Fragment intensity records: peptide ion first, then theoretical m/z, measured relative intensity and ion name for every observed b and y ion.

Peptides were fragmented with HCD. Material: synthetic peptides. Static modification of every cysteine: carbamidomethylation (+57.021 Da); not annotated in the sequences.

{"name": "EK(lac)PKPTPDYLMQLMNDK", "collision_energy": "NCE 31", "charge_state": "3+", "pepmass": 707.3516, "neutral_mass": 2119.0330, "peaks": {"147.11": [0.58, "y1"],"254.12": [0.09, "y4²⁺"],"262.14": [0.26, "y2"],"330.17": [1.00, "b2"],"376.18": [0.30, "y3"],"440.21": [0.22, "y7²⁺"],"483.25": [0.23, "b8²⁺"],"496.75": [0.14, "y8²⁺"],"507.22": [0.88, "y4"],"555.31": [0.10, "b4"],"564.78": [0.38, "b9²⁺"],"620.31": [0.39, "y5"],"652.37": [0.05, "b5"],"783.37": [0.11, "y13²⁺"],"879.41": [0.40, "y7"],"965.49": [0.42, "b8"],"987.47": [0.10, "b16²⁺"],"992.49": [0.22, "y8"],"1128.56": [0.14, "b9"],"1155.55": [0.08, "y9"],"1270.58": [0.03, "y10"],"1367.63": [0.30, "y11"],"1372.68": [0.03, "b11"],"1565.73": [0.08, "y13"]}}

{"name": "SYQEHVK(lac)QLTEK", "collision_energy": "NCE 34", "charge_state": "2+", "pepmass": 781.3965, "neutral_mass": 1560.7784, "peaks": {"147.11": [0.91, "y1"],"251.10": [0.52, "b2"],"276.16": [0.48, "y2"],"377.20": [0.94, "y3"],"379.16": [0.27, "b3"],"490.29": [0.35, "y4"],"508.20": [0.21, "b4"],"527.80": [0.31, "y8²⁺"],"536.76": [0.21, "b8²⁺"],"618.35": [0.30, "y5"],"645.26": [0.91, "b5"],"656.35": [0.12, "y10²⁺"],"744.33": [0.82, "b6"],"818.46": [1.00, "y6"],"917.53": [0.70, "y7"],"944.45": [0.72, "b7"],"1054.59": [0.77, "y8"],"1072.51": [0.62, "b8"],"1183.63": [0.53, "y9"],"1185.59": [0.44, "b9"],"1311.69": [0.15, "y10"]}}

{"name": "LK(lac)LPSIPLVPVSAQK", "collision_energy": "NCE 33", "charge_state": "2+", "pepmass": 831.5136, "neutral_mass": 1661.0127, "peaks": {"147.11": [0.04, "y1"],"275.17": [0.05, "y2"],"314.21": [1.00, "b2"],"346.21": [0.03, "y3"],"411.26": [0.05, "b7²⁺"],"427.29": [0.33, "b3"],"433.24": [0.10, "y4"],"611.38": [0.03, "b5"],"618.37": [0.03, "y12²⁺"],"629.36": [0.72, "y6"],"728.43": [0.09, "y7"],"938.57": [0.56, "y9"],"1051.65": [0.07, "y10"],"1138.68": [0.04, "y11"],"1235.74": [0.48, "y12"],"1348.82": [0.07, "y13"]}}

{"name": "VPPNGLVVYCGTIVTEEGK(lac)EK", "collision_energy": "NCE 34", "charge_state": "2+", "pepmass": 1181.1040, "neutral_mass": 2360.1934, "peaks": {"147.11": [0.24, "y1"],"197.13": [0.62, "b2"],"276.16": [0.45, "y2"],"533.29": [0.66, "y4"],"578.33": [0.85, "b6"],"662.34": [0.73, "y5"],"677.40": [1.00, "b7"],"776.47": [0.26, "b8"],"791.38": [0.31, "y6"],"892.43": [0.56, "y7"],"1104.58": [0.31, "y9"]}}

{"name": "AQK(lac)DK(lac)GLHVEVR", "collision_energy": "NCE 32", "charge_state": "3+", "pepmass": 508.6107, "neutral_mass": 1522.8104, "peaks": {"175.12": [0.91, "y1"],"200.10": [0.51, "b2"],"274.19": [0.43, "y2"],"320.18": [0.28, "y5²⁺"],"376.72": [0.15, "y6²⁺"],"400.22": [0.16, "b3"],"405.24": [0.17, "y7²⁺"],"502.30": [0.48, "y4"],"505.29": [0.52, "y8²⁺"],"562.81": [0.35, "y9²⁺"],"639.36": [0.41, "y5"],"662.86": [1.00, "y10²⁺"],"675.36": [0.02, "b11²⁺"],"715.36": [0.01, "b5"],"726.89": [0.01, "y11²⁺"],"752.44": [0.06, "y6"],"772.38": [0.06, "b6"],"809.46": [0.32, "y7"],"1009.58": [0.15, "y8"],"1124.61": [0.04, "y9"]}}

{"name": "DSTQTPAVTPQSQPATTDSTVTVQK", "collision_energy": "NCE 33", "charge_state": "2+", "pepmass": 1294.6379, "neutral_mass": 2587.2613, "peaks": {"275.17": [0.20, "y2"],"374.24": [0.15, "y3"],"432.17": [0.11, "b4"],"475.29": [0.33, "y4"],"533.22": [0.38, "b5"],"574.36": [0.12, "y5"],"675.40": [0.11, "y6"],"701.31": [0.10, "b7"],"762.44": [0.24, "y7"],"800.38": [0.14, "b8"],"877.46": [0.11, "y8"],"978.51": [0.15, "y9"],"1079.56": [0.23, "y10"],"1247.65": [1.00, "y12"],"1462.74": [0.19, "y14"],"1687.85": [0.63, "y16"],"1788.90": [0.29, "y17"]}}